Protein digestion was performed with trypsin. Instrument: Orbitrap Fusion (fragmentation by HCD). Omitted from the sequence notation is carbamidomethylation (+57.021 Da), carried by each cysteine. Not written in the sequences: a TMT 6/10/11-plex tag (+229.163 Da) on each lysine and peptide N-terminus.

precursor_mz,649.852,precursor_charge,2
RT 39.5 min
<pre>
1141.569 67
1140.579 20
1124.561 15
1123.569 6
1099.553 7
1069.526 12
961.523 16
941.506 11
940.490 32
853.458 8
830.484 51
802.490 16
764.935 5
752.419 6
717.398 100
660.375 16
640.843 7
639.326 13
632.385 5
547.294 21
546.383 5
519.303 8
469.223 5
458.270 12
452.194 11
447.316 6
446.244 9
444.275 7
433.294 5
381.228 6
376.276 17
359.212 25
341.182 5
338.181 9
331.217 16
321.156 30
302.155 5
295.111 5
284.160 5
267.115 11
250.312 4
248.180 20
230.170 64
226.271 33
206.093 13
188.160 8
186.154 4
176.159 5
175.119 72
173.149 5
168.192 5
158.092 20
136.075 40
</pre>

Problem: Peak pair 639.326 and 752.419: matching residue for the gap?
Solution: Gap of 113.093 observed, consistent with residue mass 113.084 for leucine or isoleucine (L/I).

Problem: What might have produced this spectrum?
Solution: ESTLGIMYR
Estimated confidence: 99%

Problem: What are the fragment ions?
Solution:
* 136.08 = imm(Y)
* 158.09 = y1-NH3
* 175.12 = y1
* 230.17 = tag ion
* 267.12 = internal-MY-CO
* 295.11 = internal-MY
* 302.16 = internal-GIM
* 321.16 = y2-NH3
* 331.22 = a1
* 338.18 = y2
* 359.21 = b1
* 446.24 = b2
* 452.19 = y3-NH3
* 469.22 = y3
* 519.30 = a3
* 547.29 = b3
* 632.39 = a4
* 639.33 = y5
* 640.84 = parent-H2O++
* 660.38 = b4
* 717.40 = b5
* 752.42 = y6
* 802.49 = a6
* 830.48 = b6
* 853.46 = y7
* 940.49 = y8
* 961.52 = b7